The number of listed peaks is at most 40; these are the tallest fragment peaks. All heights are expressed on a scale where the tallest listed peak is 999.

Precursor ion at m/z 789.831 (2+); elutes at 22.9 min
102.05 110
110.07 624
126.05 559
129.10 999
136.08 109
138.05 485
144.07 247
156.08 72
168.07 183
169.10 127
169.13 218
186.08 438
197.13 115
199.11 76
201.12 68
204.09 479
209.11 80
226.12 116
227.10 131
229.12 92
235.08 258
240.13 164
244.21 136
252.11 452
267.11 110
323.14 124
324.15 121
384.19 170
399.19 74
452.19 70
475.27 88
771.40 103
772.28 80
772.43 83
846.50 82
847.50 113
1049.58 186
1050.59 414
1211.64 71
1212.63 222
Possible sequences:
  NHAENWEENAHEV | 90%
Molecular formula: C66H91N21O25 | Theoretical neutral mass: 1577.6495 Da | Share of listed intensity explained: 23% | Cleavages seen: 4 of 12 | Taxon: Diaphorina citri | Precursor neutral mass: 1577.647 Da | Residues whose order the peaks leave open: N1-H2, N5-A10, H11-V13
Peaks accounted for: {"102.05": "Imm-E", "110.07": "Imm-H", "229.12": "y2-18", "235.08": "b2-17", "252.11": "b2", "323.14": "b3", "384.19": "y3", "452.19": "b4"}

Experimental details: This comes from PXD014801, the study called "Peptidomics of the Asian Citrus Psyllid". Derived from Diaphorina citri. The study develops methods to extract endogenous peptides from the Asian citrus psyllid, the insect vector of the bacteria causing Huanglongbing, and describes its native peptidome with a focus on candidate neuropeptides. Phenol, chloroform/methanol and TCA/acetone extraction methods were compared. Was there a digestion step? No, the peptides were measured without protease treatment. MS used: Orbitrap Fusion Lumos.